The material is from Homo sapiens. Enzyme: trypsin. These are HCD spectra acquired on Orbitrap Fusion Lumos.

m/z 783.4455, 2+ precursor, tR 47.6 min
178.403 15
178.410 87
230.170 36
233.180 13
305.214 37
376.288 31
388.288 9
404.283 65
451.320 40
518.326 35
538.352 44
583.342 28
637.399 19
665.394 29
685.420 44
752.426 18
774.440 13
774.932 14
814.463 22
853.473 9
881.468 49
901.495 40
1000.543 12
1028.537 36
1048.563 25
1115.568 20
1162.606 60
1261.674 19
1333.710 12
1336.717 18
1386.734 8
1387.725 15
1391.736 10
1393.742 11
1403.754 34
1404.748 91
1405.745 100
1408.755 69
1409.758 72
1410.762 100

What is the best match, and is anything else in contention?
(tmtpro)-VNFSEFSK(tmtpro) (confident, 99%)

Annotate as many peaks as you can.
305.214 (tag ion), 376.288 (a1), 404.283 (b1), 451.320 (y1), 518.326 (b2), 538.352 (y2), 637.399 (a3), 665.394 (b3), 685.420 (y3), 752.426 (b4), 774.440 (precursor-18^2+), 774.932 (precursor-17^2+), 814.463 (y4), 853.473 (a5), 881.468 (b5), 901.495 (y5), 1000.543 (a6), 1028.537 (b6), 1048.563 (y6), 1115.568 (b7), 1162.606 (y7)

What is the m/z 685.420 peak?
m/z 685.420 represents y3, namely the last 3 residues (FSK), charge 1+.

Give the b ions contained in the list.
b1, b2, b3, b4, b5, b6 and b7.